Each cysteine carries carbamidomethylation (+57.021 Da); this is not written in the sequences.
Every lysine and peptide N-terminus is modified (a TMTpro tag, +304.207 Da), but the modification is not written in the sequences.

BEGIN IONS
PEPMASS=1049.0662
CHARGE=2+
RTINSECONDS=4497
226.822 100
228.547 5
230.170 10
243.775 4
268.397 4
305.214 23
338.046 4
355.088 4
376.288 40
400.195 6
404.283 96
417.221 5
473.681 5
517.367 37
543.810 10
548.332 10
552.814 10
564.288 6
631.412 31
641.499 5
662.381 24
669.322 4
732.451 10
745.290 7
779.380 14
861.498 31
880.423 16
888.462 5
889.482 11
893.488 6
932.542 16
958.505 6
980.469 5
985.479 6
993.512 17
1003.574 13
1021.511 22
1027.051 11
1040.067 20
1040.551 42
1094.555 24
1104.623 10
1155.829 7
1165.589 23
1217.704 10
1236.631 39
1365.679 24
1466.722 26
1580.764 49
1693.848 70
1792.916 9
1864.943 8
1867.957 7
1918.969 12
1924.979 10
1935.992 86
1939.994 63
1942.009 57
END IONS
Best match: VLNTEAATLTSQFNQR (confidence 99%)
PTMs: only the fixed ones
Precursor error: -0.4 ppm
Cleavages seen: 12 of 15
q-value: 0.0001
Precursor neutral mass: 2096.118 Da
Residues the ladder does not order: S11-Q12, N14-R16
Annotated peaks: 305.214 tag ion; 376.288 a1; 400.195 y3-NH3; 404.283 b1; 417.221 y3; 517.367 b2; 564.288 y4; 631.412 b3; 732.451 b4; 779.380 y6; 861.498 b5; 880.423 y7; 932.542 b6; 993.512 y8; 1003.574 b7; 1040.067 prec-H2O++; 1040.551 prec-NH3++; 1094.555 y9; 1104.623 b8; 1165.589 y10; 1217.704 b9; 1236.631 y11; 1365.679 y12; 1466.722 y13; 1580.764 y14; 1693.848 y15

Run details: Proteins were cut into peptides with trypsin. MS instrument: Orbitrap Fusion Lumos.